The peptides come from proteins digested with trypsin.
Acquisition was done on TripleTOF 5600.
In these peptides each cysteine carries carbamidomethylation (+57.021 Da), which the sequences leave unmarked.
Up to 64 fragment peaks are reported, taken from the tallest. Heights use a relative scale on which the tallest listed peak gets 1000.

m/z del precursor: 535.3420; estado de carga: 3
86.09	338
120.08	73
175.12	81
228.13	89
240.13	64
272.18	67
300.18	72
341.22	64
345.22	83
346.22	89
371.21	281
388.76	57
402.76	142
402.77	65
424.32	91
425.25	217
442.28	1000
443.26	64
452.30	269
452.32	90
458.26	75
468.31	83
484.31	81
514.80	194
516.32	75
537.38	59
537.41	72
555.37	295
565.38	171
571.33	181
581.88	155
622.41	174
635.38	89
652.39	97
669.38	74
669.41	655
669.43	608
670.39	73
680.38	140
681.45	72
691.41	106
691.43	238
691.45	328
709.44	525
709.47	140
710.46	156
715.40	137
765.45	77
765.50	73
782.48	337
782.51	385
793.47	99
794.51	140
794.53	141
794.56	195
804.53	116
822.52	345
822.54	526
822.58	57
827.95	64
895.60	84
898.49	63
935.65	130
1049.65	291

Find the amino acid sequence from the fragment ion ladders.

Precursor m/z 535.3420 at 3+ works out to 1603.004 Da neutral mass.

For the y series, read from the C-terminus and start from water plus a proton (19.018):
y1 175.12: +156.10 = R
y3 345.22: +170.10 = a gap that may be A + V, or G + L/I (this step gives no order)
y4 442.28: +97.06 = P
y5 555.37: +113.09 = L/I
y6 669.41: +114.04 = N
y7 782.48: +113.07 = L/I
Subtracting the last y ion from MH+: 821.53 = a stretch of undetermined residues

With a proton (1.007) as the starting point, the b ladder from the N-terminus reads:
b ion 452.30: +451.29 = a stretch of undetermined residues
b ion 565.38: +113.08 = L/I
b ion 622.41: +57.03 = G
b ion 709.44: +87.03 = S
b ion 822.52: +113.08 = L/I
b ion 1049.65: +227.13 = a gap that may be A + R, or L/I + N, or Q + V (this step gives no order)

Combined: [451.29 Da]LGSLLNLP[170.10 Da]R. These steps give only the mass of each gap. Any L could be I.

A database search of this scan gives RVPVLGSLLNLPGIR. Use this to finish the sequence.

The gap of 451.29 is RVPV, calculated 451.291.
The gap of 170.10 is GI, calculated 170.106.
Its calculated mass is 1602.993 Da, and the precursor gives 1603.004.

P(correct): 0.99
Annotation:
mz,ion
442.28,y4
669.41,y6
709.44,b7
822.52,b8
86.09,imm(L/I)
782.48,y7
555.37,y5
1049.65,b10
452.30,b4
691.43,b7-H2O
425.25,y4-NH3
622.41,b6
565.38,b5
402.76,b8-H2O^2
652.39,y6-NH3
228.13,int(LN)
346.22,b7-H2O^2
468.31,b9^2
345.22,y3
175.12,y1
765.45,y7-NH3
516.32,b10-H2O^2
120.08,b2-NH3^2
341.22,int(LLN)